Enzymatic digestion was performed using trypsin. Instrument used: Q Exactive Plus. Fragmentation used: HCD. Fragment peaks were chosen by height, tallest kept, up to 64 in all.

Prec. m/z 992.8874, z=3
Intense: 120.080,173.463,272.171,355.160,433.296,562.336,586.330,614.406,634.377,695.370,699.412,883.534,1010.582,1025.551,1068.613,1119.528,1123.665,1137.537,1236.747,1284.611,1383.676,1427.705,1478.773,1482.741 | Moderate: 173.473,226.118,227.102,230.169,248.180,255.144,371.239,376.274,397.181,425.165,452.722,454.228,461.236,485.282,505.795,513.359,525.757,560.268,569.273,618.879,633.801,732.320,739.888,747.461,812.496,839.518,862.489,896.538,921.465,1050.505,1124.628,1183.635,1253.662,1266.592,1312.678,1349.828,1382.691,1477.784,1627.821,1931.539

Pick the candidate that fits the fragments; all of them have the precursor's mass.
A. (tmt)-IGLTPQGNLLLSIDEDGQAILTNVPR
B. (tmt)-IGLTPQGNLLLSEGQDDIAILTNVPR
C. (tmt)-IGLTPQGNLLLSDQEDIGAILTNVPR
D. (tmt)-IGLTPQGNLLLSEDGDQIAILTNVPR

A. Ion types: b and y; matched: 20 for A, 16 for B, 16 for C and 16 for D.

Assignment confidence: almost certain
Identified fragments: 230.17 = whole tag, 255.14 = y2-NH3, 272.17 = y2, 371.24 = y3, 397.18 = internal-PQGN, 485.28 = y4, 513.36 = b3, 586.33 = y5, 614.41 = b4, 699.41 = y6, 812.50 = y7, 839.52 = b6, 883.53 = y8, 896.54 = b7, 1010.58 = b8, 1068.61 = y10, 1123.67 = b9, 1183.64 = y11, 1236.75 = b10, 1312.68 = y12, 1349.83 = b11, 1427.71 = y13, 1627.82 = y15